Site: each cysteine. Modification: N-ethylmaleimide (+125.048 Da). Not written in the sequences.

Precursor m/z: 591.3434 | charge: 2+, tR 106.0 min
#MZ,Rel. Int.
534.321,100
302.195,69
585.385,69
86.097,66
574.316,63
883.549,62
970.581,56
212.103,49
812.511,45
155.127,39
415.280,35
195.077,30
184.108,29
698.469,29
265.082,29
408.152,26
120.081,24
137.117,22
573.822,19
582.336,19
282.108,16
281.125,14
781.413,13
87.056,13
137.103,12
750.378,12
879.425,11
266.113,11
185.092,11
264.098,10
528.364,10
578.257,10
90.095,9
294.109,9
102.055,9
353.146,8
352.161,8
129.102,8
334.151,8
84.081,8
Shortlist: {"NPSANLGLIFK(+8)": "99%"}
Chemical formula: C48[13C]6H88N12[15N]2O15; Monoisotopic mass: 1180.6696 Da; Error: +2.3 ppm; Cleavages seen: 10 of 10; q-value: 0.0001
Marked peaks:
86.097: immonium L/I
87.056: a1
120.081: immonium F
137.117: y1-18
155.127: y1
184.108: a2
185.092: int PS
195.077: b2-17
212.103: b2
281.125: b3-18
282.108: b3-17
302.195: y2
352.161: b4-18
353.146: b4-17
415.280: y3
528.364: y4
534.321: y10^2+
582.336: precursor-18^2+
585.385: y5
698.469: y6
750.378: b8-17
812.511: y7
883.549: y8
970.581: y9

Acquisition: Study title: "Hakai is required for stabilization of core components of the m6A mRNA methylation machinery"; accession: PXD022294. The sample comes from Drosophila melanogaster. Cleaved with trypsin. Data were collected with HCD fragmentation on Q Exactive Plus.